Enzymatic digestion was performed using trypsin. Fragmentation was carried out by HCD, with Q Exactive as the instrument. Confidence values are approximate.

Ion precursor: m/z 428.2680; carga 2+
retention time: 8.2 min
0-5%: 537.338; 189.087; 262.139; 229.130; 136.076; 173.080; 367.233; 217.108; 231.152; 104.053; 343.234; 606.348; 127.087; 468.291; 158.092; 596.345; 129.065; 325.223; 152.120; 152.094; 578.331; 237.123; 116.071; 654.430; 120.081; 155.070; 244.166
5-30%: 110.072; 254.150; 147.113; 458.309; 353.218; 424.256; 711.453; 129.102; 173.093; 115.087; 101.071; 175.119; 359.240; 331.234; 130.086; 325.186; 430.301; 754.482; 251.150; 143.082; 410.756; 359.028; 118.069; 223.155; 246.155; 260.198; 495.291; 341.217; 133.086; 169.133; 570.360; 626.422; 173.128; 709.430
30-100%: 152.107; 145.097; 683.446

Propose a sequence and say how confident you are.
TAGK(cr)VAIK, firm

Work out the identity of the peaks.
y1-H2O 129.10, y1-NH3 130.09, a2 145.10, y1 147.11, b2 173.09, b5-H2O²⁺ 254.15, y2 260.20, int. AGK(cr) 325.19, y3 331.23, int. GK(cr)V 353.22, int. K(cr)VA 367.23, int. AGK(cr)V 424.26, y4 430.30, b6-H2O 578.33, b6 596.35, y5 626.42, y6 683.45, b7 709.43, y7 754.48

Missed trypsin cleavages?
None present.

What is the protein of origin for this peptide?
DNA gyrase subunit A (gyrA, P0AES4), residues 668 to 675.

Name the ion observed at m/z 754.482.
m/z 754.482 is identified as y7, representing the last 7 residues (AGKVAIK), charge 1+.

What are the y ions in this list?
y1, y2, y3, y4, y5, y6 and y7.